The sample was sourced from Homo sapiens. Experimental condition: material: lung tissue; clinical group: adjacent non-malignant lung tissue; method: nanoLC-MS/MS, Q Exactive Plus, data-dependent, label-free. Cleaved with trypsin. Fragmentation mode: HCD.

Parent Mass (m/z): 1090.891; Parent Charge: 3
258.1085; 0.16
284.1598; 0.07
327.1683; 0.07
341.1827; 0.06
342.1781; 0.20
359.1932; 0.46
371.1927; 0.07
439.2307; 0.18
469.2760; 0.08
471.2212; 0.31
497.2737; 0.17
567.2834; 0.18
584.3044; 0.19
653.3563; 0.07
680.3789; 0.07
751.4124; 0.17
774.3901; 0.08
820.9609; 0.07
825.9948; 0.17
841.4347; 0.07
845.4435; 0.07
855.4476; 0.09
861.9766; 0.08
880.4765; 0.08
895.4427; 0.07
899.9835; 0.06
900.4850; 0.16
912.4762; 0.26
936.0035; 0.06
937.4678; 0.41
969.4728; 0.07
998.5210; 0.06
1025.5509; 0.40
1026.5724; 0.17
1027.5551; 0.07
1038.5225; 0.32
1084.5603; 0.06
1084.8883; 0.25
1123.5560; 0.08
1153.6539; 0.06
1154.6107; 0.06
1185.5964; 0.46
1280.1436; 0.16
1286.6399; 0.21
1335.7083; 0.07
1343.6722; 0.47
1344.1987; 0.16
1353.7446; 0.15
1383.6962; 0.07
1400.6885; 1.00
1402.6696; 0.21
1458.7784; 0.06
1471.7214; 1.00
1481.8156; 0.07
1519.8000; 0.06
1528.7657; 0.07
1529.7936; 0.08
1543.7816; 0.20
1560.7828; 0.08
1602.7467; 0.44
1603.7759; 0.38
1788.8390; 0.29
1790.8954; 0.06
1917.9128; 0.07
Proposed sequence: NVQELKEAIKSLQ(+0.98)WMAGGTFTGEALQYTR
Probability: 0.60
Other possibilities: NVQELKEAIKSLQWMAGGTFTGEALQYTR picked at isotope +1 [0.35]
Source protein: Collagen alpha-1(VI) chain (COL6A1, P12109)
Position in protein: 683-711
Fragment assignments, assuming the first:
m/z 258.1085: QE internal
m/z 342.1781: b3
m/z 371.1927: QEL internal
m/z 439.2307: y3
m/z 471.2212: b4
m/z 567.2834: y4
m/z 584.3044: b5
m/z 680.3789: y5
m/z 751.4124: y6
m/z 841.4347: b7
m/z 895.4427: b8-NH3
m/z 900.4850: b15++
m/z 912.4762: b8
m/z 936.0035: b16++
m/z 937.4678: y8
m/z 1025.5509: b9
m/z 1038.5225: y9
m/z 1084.8883: prec-H2O+++
m/z 1123.5560: y20++
m/z 1153.6539: b10
m/z 1185.5964: y10
m/z 1280.1436: y23++
m/z 1286.6399: y11
m/z 1343.6722: y12
m/z 1344.1987: y24++
m/z 1400.6885: y13
m/z 1471.7214: y14
m/z 1602.7467: y15
m/z 1788.8390: y16
m/z 1917.9128: y17